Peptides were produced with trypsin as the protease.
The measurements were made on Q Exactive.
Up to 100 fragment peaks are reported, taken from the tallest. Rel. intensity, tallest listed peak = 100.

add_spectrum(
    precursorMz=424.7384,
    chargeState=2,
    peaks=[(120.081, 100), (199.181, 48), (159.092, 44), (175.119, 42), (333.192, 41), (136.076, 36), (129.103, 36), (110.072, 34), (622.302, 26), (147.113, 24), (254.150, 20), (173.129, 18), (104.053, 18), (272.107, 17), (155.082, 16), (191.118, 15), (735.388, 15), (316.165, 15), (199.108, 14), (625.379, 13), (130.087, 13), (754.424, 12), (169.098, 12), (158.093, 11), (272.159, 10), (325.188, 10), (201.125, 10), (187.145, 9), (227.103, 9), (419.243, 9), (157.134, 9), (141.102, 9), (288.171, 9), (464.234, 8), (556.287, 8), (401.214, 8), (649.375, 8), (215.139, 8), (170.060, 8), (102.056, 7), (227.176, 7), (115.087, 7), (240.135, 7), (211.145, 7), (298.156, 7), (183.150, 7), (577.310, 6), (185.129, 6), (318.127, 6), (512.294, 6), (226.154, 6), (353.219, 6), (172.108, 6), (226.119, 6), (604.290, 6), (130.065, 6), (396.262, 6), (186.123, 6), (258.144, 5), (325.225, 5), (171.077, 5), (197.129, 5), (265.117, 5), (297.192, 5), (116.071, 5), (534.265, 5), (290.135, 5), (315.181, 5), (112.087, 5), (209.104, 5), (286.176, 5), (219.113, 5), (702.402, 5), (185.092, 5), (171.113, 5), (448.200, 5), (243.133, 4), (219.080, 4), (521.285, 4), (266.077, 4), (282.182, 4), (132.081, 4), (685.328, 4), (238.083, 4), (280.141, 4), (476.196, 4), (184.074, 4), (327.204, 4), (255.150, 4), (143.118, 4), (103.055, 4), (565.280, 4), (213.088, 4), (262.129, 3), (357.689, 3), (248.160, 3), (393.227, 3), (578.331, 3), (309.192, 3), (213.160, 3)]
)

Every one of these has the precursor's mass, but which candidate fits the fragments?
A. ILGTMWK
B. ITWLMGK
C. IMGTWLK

A: ILGTMWK.

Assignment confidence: 99%
Ions assigned:
- 199.181: a2
- 159.092: W immonium
- 333.192: y2
- 129.103: y1-H2O
- 622.302: y5
- 147.113: y1
- 254.150: int(LGT-H2O)
- 104.053: M immonium
- 735.388: y6
- 316.165: y2-NH3
- 130.087: y1-NH3
- 272.159: int(LGT)
- 464.234: y3
- 227.176: b2
- 604.290: y5-H2O
- 315.181: y2-H2O
- 476.196: int(GTMW)
- 565.280: y4